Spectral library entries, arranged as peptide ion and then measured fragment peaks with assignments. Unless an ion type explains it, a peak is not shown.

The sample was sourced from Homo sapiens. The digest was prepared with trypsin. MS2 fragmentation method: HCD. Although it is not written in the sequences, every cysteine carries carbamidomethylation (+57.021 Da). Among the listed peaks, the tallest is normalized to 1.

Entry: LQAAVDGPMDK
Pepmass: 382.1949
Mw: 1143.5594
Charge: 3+
msms:
  - [104.053, 0.127, "imm(M)"]
  - [115.087, 0.101, "int(AA-CO)"]
  - [127.087, 0.202, "int(GP-CO)"]
  - [129.102, 1.000, "y1-H2O"]
  - [130.087, 0.624, "y1-NH3"]
  - [143.081, 0.120, "int(AA)"]
  - [143.118, 0.277, "int(AV-CO)"]
  - [147.113, 0.920, "y1"]
  - [155.082, 0.157, "int(GP)"]
  - [171.113, 0.122, "int(AV)"]
  - [225.124, 0.115, "b2-NH3"]
  - [242.150, 0.675, "b2"]
  - [244.129, 0.100, "y2-H2O"]
  - [245.620, 0.365, "y4^2"]
  - [262.140, 0.576, "y2"]
  - [271.140, 0.137, "int(QAA)"]
  - [313.187, 0.711, "b3"]
  - [344.129, 0.121, "int(PMD)"]
  - [367.196, 0.089, "b4-NH3"]
  - [384.225, 0.320, "b4"]
  - [393.179, 0.390, "y3"]
  - [483.292, 0.112, "b5"]
  - [490.233, 0.266, "y4"]
  - [547.253, 0.359, "y5"]
  - [644.269, 0.216, "y6-H2O"]
  - [662.283, 0.202, "y6"]
Reliability: 99%

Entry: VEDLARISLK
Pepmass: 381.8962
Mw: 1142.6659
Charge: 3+
msms:
  - [102.055, 0.206, "imm(E)"]
  - [129.102, 0.744, "y1-H2O"]
  - [130.086, 0.652, "y1-NH3"]
  - [147.113, 1.000, "y1"]
  - [201.123, 0.953, "a2"]
  - [229.118, 0.336, "b2"]
  - [260.197, 0.158, "y2"]
  - [344.228, 0.074, "y6^2"]
  - [400.771, 0.426, "y7^2"]
  - [458.284, 0.726, "y8^2"]
  - [513.801, 0.466, "y9-H2O^2"]
  - [522.806, 0.824, "y9^2"]
  - [616.410, 0.074, "y5"]
  - [670.418, 0.073, "y6-NH3"]
  - [687.450, 0.284, "y6"]
  - [800.536, 0.150, "y7"]
Reliability: 99%